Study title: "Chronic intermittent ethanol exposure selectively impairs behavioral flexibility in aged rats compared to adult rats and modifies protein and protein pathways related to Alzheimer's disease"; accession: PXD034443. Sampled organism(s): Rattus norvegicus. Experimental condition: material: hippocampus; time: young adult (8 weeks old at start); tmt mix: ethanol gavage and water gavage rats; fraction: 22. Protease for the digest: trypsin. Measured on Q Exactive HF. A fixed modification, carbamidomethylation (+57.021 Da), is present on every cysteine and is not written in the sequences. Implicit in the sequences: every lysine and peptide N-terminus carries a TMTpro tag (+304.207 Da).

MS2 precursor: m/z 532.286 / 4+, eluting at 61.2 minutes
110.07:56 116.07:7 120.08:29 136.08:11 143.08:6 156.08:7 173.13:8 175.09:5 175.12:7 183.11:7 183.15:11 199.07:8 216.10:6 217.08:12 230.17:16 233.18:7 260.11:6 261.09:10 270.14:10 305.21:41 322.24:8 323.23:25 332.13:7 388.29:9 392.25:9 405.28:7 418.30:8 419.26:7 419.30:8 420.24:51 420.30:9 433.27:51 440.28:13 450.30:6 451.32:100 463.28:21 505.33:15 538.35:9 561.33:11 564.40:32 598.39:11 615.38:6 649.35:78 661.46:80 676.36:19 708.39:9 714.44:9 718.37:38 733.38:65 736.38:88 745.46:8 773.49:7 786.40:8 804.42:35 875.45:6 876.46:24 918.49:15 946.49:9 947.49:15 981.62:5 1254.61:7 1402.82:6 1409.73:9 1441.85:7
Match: QQDGAAAMEMQPLK 0.99
Mods: only the fixed ones; Elemental formula: C78[13C]14H154N20[15N]4O28S2; Bonds covered: 10 of 13; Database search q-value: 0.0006; Organism: Rattus norvegicus; Precursor neutral mass: 2125.115 Da; Residues the ladder does not order: M8-Q11
Peak labels:
110.07 56 unassigned
116.07 7 unassigned
120.08 29 unassigned
136.08 11 unassigned
143.08 6 unassigned
156.08 7 unassigned
173.13 8 unassigned
175.09 5 unassigned
175.12 7 unassigned
183.11 7 unassigned
183.15 11 unassigned
199.07 8 unassigned
216.10 6 unassigned
217.08 12 unassigned
230.17 16 unassigned
233.18 7 unassigned
260.11 6 unassigned
261.09 10 unassigned
270.14 10 unassigned
305.21 41 whole tag
322.24 8 unassigned
323.23 25 unassigned
332.13 7 int AME
388.29 9 unassigned
392.25 9 unassigned
405.28 7 a1
418.30 8 unassigned
419.26 7 unassigned
419.30 8 unassigned
420.24 51 unassigned
420.30 9 unassigned
433.27 51 b1
440.28 13 unassigned
450.30 6 unassigned
451.32 100 y1
463.28 21 unassigned
505.33 15 unassigned
538.35 9 unassigned
561.33 11 b2
564.40 32 y2
598.39 11 unassigned
615.38 6 unassigned
649.35 78 unassigned
661.46 80 y3
676.36 19 b3
708.39 9 unassigned
714.44 9 unassigned
718.37 38 unassigned
733.38 65 b4
736.38 88 unassigned
745.46 8 unassigned
773.49 7 unassigned
786.40 8 b5-H2O
804.42 35 b5
875.45 6 b6
876.46 24 unassigned
918.49 15 unassigned
946.49 9 b7
947.49 15 unassigned
981.62 5 unassigned
1254.61 7 unassigned
1402.82 6 unassigned
1409.73 9 unassigned
1441.85 7 unassigned